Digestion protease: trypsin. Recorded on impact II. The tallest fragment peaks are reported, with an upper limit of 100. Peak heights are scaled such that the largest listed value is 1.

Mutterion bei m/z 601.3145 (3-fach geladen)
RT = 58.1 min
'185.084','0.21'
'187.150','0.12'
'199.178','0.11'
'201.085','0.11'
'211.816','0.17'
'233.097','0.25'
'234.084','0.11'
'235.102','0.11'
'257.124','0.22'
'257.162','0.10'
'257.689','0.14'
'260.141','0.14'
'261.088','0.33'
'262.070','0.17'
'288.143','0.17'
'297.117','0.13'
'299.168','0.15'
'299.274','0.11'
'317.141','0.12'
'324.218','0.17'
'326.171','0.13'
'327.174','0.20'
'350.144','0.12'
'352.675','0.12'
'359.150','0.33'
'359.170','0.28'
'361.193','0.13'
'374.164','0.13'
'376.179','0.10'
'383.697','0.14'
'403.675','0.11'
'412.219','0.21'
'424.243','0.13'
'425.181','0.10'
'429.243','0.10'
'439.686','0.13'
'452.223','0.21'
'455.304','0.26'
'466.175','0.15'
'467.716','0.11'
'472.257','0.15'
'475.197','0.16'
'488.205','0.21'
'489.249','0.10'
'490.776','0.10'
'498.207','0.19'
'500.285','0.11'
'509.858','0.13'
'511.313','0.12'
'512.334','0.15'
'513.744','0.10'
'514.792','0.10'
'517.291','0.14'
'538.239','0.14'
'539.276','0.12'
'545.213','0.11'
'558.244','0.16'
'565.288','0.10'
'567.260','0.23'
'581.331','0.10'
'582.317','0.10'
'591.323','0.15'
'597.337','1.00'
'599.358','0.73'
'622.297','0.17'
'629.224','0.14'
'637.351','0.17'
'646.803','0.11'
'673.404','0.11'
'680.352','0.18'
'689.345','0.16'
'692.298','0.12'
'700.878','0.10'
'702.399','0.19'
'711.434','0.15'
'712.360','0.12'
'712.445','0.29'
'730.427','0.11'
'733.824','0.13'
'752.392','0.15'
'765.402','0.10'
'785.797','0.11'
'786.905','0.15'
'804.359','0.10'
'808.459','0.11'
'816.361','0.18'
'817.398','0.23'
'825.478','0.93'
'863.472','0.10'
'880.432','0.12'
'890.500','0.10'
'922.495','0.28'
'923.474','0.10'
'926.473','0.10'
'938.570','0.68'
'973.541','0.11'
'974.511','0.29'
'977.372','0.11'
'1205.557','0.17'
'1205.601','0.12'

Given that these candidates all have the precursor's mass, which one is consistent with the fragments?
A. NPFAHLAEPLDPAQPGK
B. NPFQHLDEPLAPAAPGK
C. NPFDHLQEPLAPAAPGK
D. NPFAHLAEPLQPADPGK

A, that is, NPFAHLAEPLDPAQPGK. Matched b and y ions stand at 12 for A, 2 for B, 2 for C and 7 for D.

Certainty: 90%
Fragment ions: 597.34 is y6+ | 359.17 is b3+ | 922.50 is y9+ | 567.26 is b5+ | 412.22 is y4-NH3+ | 680.35 is b6+ | 299.17 is y6++ | 786.91 is y15-H2O++ | 880.43 is b8+ | 712.36 is y7+ | 1205.60 is b11+ | 500.29 is y5+ | 489.25 is b9++ | 429.24 is y4+